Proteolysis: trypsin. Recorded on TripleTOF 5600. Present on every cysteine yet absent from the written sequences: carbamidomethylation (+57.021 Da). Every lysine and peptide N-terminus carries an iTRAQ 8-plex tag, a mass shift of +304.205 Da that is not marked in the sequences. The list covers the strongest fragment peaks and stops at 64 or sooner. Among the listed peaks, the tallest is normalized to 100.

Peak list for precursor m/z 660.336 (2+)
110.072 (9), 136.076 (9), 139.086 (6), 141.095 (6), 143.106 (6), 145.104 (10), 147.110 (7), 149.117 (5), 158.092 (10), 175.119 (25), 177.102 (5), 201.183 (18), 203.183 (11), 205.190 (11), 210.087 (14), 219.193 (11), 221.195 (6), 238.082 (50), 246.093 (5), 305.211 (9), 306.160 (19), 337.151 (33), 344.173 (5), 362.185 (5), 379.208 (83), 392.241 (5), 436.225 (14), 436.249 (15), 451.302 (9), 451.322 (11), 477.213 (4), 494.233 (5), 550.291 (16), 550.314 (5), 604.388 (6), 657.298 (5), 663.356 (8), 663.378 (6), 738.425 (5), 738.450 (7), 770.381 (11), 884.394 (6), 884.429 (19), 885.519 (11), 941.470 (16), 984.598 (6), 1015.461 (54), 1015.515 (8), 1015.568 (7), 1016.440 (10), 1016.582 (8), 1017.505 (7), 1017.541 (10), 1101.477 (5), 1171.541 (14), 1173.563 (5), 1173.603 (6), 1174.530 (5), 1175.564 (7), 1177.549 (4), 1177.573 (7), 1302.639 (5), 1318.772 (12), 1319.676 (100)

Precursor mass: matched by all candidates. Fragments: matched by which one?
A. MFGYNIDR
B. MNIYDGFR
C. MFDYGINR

B, sequence MNIYDGFR.

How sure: 99%
What each peak is:
ion	m/z
Y immonium	136.08
y1-NH3+	158.09
y1+	175.12
cleaved tag	305.21
y3-NH3+	362.19
y3+	379.21
b1+	436.25
y4-NH3+	477.21
y4+	494.23
b2+	550.29
y5+	657.30
b3+	663.38
y6+	770.38
y7+	884.43
b5+	941.47
precursor+	1319.68